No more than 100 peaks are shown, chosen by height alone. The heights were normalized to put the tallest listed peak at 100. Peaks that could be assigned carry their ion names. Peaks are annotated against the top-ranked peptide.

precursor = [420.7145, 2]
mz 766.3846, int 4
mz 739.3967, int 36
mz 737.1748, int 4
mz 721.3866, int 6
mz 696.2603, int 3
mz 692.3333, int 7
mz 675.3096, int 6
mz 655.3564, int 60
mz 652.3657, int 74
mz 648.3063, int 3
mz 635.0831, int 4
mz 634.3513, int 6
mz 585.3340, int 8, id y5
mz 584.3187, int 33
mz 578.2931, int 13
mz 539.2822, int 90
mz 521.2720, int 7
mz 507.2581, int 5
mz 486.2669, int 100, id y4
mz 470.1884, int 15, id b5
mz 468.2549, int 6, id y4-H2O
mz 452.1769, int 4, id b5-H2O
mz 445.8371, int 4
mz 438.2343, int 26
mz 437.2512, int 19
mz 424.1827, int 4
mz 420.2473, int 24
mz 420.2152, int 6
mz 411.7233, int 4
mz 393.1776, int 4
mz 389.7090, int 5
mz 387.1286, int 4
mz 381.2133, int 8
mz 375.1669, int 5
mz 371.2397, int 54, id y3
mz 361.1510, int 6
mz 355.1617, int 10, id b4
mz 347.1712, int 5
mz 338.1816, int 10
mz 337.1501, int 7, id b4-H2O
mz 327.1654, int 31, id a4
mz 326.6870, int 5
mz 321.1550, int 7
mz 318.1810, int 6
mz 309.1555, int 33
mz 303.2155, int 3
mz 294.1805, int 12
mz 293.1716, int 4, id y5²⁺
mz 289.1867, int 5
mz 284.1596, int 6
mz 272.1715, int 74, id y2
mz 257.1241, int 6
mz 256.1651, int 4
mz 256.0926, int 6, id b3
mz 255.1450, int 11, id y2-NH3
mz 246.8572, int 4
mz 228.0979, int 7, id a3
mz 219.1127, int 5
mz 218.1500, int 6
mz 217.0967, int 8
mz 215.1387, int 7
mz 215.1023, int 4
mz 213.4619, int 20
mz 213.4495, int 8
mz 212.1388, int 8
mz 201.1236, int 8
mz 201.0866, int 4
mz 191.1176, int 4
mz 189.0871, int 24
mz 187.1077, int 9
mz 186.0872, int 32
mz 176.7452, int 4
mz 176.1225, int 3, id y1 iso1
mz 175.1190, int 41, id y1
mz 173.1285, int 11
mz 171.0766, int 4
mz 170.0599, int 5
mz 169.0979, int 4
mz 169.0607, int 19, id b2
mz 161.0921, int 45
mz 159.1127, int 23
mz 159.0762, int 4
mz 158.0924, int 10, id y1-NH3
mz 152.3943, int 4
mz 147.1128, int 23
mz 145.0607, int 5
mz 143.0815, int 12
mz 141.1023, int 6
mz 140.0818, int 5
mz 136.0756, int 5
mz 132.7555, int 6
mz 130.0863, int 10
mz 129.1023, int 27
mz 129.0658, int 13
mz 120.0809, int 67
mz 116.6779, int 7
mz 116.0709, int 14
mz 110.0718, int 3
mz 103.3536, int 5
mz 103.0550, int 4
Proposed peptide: (pyro)-QGSVDVPR
Certainty: confident, 98%
Chemical formula: C35H57N11O13
Monoisotopic mass: 839.4137 Da
Explained intensity: 28%
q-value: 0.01
Order not shown by the fragments: Q1-G2

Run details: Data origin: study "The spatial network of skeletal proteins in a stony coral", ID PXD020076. The sample derives from Stylophora pistillata. Recorded for this sample: material: skeleton (cleaned skeletal powder); treatment: BS3 cross-linking; extract: EDTA-soluble skeletal organic matrix. The peptides come from proteins digested with trypsin. Tandem mass spectra were obtained on Q Exactive HF.